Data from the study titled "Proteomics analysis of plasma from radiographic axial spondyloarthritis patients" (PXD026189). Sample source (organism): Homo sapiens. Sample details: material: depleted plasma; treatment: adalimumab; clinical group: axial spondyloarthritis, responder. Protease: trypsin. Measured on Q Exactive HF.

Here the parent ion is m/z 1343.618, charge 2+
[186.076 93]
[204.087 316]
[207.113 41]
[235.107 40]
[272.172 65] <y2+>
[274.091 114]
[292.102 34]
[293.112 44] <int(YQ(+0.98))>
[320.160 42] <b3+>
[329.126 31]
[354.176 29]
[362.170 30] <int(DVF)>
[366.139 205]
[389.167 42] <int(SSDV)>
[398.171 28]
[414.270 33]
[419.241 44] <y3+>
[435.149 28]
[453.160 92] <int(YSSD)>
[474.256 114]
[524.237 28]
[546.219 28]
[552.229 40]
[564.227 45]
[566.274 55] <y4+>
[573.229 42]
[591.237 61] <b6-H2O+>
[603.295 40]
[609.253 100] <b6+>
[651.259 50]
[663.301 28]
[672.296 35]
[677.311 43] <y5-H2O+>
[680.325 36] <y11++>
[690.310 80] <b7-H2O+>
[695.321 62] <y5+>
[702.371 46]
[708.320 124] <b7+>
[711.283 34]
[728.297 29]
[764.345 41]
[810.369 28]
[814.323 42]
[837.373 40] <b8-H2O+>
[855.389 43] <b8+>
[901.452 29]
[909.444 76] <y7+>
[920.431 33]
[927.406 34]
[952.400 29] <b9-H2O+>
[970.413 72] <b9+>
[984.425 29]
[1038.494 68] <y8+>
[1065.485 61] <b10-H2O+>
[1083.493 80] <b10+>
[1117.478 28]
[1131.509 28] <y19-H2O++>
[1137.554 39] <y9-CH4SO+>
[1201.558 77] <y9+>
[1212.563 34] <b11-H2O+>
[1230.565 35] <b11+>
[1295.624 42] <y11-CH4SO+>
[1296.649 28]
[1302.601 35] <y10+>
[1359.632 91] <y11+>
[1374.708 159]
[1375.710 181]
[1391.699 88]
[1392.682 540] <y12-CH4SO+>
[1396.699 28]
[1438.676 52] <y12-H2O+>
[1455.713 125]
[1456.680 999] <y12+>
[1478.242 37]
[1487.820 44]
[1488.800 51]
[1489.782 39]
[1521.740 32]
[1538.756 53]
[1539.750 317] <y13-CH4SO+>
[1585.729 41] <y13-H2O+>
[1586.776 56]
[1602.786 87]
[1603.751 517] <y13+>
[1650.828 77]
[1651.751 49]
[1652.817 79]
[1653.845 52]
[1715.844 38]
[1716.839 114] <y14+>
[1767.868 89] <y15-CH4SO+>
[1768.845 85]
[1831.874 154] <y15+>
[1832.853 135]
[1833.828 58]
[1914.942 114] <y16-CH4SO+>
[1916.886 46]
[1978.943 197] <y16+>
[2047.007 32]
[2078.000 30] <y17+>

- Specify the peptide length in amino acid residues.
  The peptide is 23 residues long.

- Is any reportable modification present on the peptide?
  Yes, it bears deamidation on Q16 and oxidation on M20.

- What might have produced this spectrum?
  GVYSSDVFDIFPGTYQ(+0.98)TLEM(+15.99)FPR, probability 99%

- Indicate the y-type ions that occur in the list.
  y2, y3, y4, y5, y7, y8, y9, y10, y11, y12, y13, y14, y15, y16 and y17.